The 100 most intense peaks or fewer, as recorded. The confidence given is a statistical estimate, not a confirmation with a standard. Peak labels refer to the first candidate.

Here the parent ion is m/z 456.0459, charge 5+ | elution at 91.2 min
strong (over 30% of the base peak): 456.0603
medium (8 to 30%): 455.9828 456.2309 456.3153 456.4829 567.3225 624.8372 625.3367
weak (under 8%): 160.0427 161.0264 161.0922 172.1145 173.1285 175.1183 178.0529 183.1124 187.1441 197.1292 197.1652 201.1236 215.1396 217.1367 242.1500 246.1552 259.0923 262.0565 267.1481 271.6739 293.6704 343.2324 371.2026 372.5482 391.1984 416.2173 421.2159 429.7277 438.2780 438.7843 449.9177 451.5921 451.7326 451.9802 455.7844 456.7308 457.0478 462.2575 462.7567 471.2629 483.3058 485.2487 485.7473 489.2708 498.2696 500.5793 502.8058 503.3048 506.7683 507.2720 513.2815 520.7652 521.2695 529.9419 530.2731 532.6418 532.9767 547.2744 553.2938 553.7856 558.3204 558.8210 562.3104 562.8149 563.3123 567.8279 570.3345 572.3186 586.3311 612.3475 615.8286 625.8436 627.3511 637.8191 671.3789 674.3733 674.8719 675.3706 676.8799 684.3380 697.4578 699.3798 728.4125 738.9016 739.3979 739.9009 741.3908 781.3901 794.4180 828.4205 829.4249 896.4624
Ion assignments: y10^2 624.8372; y10^2 M+1 625.3367; y9^2 567.3225; y11^2 674.3733; y1 175.1183; y7^2 438.2780; y11^2 M+1 674.8719; y12^2 738.9016; y8^2 502.8058; y8^2 M+1 503.3048; y12^2 M+1 739.3979; y10^2 M+2 625.8436; b6 572.3186; y9-H2O^2 558.3204; y9^2 M+1 567.8279; a2 161.0922; y11^3 449.9177; y9-H2O^2 M+1 558.8210; y10-H2O^2 615.8286; y13-H2O^2 794.4180; y11^2 M+2 675.3706; b7 671.3789; y12^2 M+2 739.9009
Match: TSGRVAVEEVDEEGKFVRLR
Certainty: highly likely, 90%
Other candidates: none
Modified residues: none
Calculated mass: 2275.1921 Da
Cleavages seen: 9 of 19
Measured neutral mass: 2275.193 Da
Order taken from the database: T1-A6, G14-L19

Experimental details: Species in the dataset: Homo sapiens and Mus musculus. Digest: trypsin. MS used: Q Exactive.